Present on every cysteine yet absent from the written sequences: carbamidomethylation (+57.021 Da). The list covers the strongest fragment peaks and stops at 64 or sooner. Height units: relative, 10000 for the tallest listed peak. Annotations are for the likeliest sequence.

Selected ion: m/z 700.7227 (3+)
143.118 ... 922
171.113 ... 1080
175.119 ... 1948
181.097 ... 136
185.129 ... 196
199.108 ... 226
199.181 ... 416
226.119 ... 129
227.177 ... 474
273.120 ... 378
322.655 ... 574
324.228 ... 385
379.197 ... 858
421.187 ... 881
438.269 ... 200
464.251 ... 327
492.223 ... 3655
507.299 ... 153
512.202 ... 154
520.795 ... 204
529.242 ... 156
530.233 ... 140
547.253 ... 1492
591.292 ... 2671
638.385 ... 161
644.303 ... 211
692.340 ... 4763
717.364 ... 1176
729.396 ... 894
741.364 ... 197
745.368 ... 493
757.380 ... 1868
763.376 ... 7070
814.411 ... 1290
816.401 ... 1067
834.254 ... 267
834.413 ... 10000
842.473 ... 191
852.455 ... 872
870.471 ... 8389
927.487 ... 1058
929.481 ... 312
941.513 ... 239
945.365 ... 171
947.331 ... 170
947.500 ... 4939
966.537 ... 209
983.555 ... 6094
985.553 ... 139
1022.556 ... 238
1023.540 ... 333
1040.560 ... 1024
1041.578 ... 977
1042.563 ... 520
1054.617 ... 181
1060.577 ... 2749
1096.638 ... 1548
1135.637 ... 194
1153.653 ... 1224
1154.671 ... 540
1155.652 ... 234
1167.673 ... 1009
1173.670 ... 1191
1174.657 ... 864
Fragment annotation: 175.119 = y(1) +R, 421.187 = y(3) +MD, 492.223 = y(4) +A, 591.292 = y(5) +V, 692.340 = y(6) +T, 763.376 = y(7) +A, 834.413 = y(8) +A, 947.500 = y(9) +L, 1060.577 = y(10) +I, 1173.670 = y(11) +L, 171.113 = b(2) +VA, 717.364 = b(7), 814.411 = b(8) +P, 927.487 = b(9) +L, 1153.653 = b(11) +LI, 273.120 = y(2)-NH3, 745.368 = y(7)-H2O, 816.401 = y(8)-H2O, 929.481 = y(9)-H2O, 1042.563 = y(10)-H2O, 1155.652 = y(11)-H2O, 1022.556 = b(10)-H2O, 1023.540 = b(10)-NH3, 143.118 = a(2), 181.097 = internal PT-H2O, 185.129 = internal LA, 199.108 = internal PT, 199.181 = internal LL-CO, 227.177 = internal LL, 324.228 = internal PLL, 438.269 = internal NPLL, 547.253 = internal PTFSN, 644.303 = internal PTFSNP
Top hit: VAPTFSNPLLILAATVAMDR [0.99]
Chemical formula: C95H158N24O27S
Theoretical neutral mass: 2099.1449 Da
Matched intensity: 65%
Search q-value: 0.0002
Source protein: C2 domain containing protein (ACA1_077030, L8GL98)
Position in protein: 379-398
Measured neutral mass: 2099.146 Da
Order not fixed by the main ion series: V1-A2, P3-N7, M18-D19

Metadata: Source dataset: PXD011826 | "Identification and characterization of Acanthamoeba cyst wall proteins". This one is from Acanthamoeba castellanii str. Neff. Conditions of this sample: strain: Neff; material: purified mature cyst walls. Protein digestion was performed with trypsin.